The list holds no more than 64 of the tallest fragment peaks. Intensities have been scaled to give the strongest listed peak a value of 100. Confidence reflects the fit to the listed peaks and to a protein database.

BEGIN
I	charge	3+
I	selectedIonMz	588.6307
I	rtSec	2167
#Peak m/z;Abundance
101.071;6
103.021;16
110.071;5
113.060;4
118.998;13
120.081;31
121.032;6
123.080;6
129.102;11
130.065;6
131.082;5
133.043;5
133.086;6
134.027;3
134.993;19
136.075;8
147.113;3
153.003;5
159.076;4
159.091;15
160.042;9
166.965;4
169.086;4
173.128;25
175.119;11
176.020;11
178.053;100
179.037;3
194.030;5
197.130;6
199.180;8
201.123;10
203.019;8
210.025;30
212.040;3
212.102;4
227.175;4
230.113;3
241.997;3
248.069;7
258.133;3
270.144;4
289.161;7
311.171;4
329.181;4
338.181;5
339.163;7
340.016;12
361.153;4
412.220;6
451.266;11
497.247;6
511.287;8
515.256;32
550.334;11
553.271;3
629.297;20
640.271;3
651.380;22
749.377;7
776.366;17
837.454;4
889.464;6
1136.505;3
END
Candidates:
1) SIQTVVSC[Carbamidomethyl]LFNPENR [high]
Mods: carbamidomethylation on C8 | Molecular formula: C75H122N22O25S | Precursor error: +1.7 ppm | From protein: Deleted in azoospermia-like (Dazl, Q64368) | Protein positions: 251-265 | Taxon: Mus musculus
Ions assigned: 101.071: Q immonium; 120.081: F immonium; 133.043: C(cam) immonium; 173.128: a2; 175.119: y1; 201.123: b2; 258.133: y4^2+; 289.161: y2; 311.171: b3-H2O; 329.181: b3; 361.153: SC[Carbamidomethyl]L internal; 412.220: b4-H2O; 497.247: y4-H2O; 511.287: b5-H2O; 515.256: y4; 629.297: y5; 776.366: y6; 1136.505: y9

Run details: Species: Mus musculus. Sample conditions: strain: C57BL/6; material: testis lysate; treatment: anti-TSSK2 immunoprecipitation; extract: co-immunoprecipitation on Protein G beads. The protein sample was treated with trypsin for digestion. Measured on Q Exactive HF (HCD).